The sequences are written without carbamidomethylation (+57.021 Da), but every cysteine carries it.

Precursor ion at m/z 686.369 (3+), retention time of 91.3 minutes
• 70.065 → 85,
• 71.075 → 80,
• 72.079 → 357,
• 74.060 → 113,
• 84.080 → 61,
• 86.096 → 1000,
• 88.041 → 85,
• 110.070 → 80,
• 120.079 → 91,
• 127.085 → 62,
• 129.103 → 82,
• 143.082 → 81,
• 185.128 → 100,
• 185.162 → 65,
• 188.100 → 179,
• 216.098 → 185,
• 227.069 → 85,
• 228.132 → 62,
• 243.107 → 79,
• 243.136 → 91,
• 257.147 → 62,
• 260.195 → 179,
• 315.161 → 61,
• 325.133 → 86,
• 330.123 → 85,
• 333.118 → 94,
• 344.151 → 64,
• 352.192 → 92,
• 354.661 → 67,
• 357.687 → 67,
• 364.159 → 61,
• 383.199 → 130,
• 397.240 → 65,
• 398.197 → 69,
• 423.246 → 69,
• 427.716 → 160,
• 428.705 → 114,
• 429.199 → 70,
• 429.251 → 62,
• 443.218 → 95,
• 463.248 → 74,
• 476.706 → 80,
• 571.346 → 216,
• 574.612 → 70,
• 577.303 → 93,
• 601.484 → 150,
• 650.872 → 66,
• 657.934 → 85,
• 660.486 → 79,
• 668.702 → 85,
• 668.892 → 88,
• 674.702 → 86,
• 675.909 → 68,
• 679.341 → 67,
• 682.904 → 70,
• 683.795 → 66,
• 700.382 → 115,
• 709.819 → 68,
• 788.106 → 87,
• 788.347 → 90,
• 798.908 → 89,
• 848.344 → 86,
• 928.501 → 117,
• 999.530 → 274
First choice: NTAGVAVTCAIADIEPDVIK [0.90]
Chemical formula: C88H149N23O31S
Calculated mass: 2056.0511 Da
Intensity explained: 48%
Cleavages seen: 9 of 19
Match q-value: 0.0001
Protein match: 2-oxoglutarate synthase subunit KorA (porA, I3R4C1)
Residues whose order the peaks leave open: N1-T2, A3-G4, A6-I11, D13-I14, P16-V18
Peak assignments: Imm-P 70.065, Imm-V 72.079, y1^2 74.060, Imm-K-NH3 84.080, Imm-L/I 86.096, y1-H2O 129.103, internal AI 185.128, a2 188.100, b2 216.098, internal AGV 228.132, y2 260.195, b4 344.151, internal ADIE 429.199, b5 443.218, y5 571.346, y6 700.382, y15-H2O^2 798.908, y8 928.501, y9 999.530

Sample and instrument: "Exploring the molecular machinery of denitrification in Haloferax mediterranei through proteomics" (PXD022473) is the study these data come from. Taxon: Haloferax mediterranei ATCC 33500. Conditions of this sample: strain: R-4 (ATCC 33500); material: membrane fraction (detergent micelles); genotype: wild type; treatment: anaerobic with 50 mM nitrate (denitrifying); time: 6 days anaerobic incubation; medium: 20% salt water with 0.5% yeast extract; extract: Triton X-100 solubilised membrane proteins; method: reversed-phase peptide LC, positive ESI QTOF, Auto MS/MS. Proteins were subjected to digestion with trypsin. Spectra were acquired by CID fragmentation.